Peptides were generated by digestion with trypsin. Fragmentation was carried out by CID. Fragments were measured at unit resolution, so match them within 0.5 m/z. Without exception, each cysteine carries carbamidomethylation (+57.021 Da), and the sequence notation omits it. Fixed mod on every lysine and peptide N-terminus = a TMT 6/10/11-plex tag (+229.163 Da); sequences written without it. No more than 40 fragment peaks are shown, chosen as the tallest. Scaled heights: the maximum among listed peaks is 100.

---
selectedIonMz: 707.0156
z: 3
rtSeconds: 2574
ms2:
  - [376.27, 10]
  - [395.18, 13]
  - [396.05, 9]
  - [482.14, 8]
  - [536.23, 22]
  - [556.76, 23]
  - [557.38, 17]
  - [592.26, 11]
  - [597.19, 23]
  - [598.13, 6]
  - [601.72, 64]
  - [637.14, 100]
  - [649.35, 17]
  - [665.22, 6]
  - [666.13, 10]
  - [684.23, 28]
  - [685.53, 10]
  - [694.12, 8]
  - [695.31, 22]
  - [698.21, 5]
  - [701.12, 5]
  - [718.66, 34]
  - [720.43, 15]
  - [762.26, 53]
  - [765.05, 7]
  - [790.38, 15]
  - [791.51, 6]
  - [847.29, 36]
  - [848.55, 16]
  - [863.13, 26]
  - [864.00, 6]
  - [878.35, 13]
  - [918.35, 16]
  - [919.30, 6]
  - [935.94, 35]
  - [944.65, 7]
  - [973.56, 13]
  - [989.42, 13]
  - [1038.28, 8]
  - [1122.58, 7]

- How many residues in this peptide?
  Number of residues: 18.

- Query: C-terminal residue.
  Arginine, i.e. R.

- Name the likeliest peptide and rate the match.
  - YAQPTPATAAAYSDSYGR [99%]

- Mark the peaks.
  395.18 -> y3, 482.14 -> y4, 556.76 -> b9-H2O^2, 592.26 -> b3, 597.19 -> y5, 598.13 -> y5 iso1, 601.72 -> b10^2, 637.14 -> b11^2, 665.22 -> y13^2, 684.23 -> y6, 701.12 -> precursor-H2O^3, 718.66 -> b12^2, 762.26 -> b13^2, 790.38 -> b5, 791.51 -> b5 iso1, 847.29 -> y7, 863.13 -> b15^2, 918.35 -> y8, 919.30 -> y8 iso1, 944.65 -> b16^2, 989.42 -> y9

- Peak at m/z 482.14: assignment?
  The peak at m/z 482.14 is assigned to y4, which represents the last 4 residues (SYGR), charge 1+.

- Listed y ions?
  y3, y4, y5, y6, y7, y8, y9 and y13.

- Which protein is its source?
  RNA binding protein fox-1 homolog 1 (RBFOX1, Q9NWB1, Homo sapiens), residues 318 to 335 (not unique: other genes encoding it, 1).